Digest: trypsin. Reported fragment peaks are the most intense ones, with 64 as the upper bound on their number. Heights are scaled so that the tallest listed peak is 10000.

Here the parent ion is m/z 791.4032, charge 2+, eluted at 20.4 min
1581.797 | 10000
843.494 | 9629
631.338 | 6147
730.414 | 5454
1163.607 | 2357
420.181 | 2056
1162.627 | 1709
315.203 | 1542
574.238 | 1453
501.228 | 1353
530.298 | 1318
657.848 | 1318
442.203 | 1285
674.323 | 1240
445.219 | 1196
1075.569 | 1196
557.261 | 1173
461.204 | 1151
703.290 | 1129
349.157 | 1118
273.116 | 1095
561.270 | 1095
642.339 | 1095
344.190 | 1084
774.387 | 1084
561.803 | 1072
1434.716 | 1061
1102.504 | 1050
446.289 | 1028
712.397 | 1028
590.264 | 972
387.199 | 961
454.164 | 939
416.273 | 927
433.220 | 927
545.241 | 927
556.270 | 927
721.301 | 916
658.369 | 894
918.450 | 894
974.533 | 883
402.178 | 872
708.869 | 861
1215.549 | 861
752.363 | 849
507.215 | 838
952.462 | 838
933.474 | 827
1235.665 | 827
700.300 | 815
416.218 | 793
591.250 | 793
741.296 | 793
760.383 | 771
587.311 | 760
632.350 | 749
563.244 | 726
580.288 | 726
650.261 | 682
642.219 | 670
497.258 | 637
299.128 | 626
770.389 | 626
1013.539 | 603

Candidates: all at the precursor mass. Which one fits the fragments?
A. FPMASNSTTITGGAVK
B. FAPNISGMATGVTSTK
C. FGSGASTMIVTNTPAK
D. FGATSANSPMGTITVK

C = FGSGASTMIVTNTPAK. Matched ions (b and y): 1 for A, 2 for B, 12 for C and 1 for D.

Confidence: 99%
What each peak is: 315.20 y3; 349.16 b4; 402.18 b5-H2O; 420.18 b5; 507.22 b6; 530.30 y5; 590.26 b7-H2O; 631.34 y6; 708.87 y15-H2O(2+); 712.40 y7-H2O; 721.30 b8-H2O; 730.41 y7; 843.49 y8; 974.53 y9; 1075.57 y10; 1162.63 y11; 1434.72 y15; 1581.80 precursor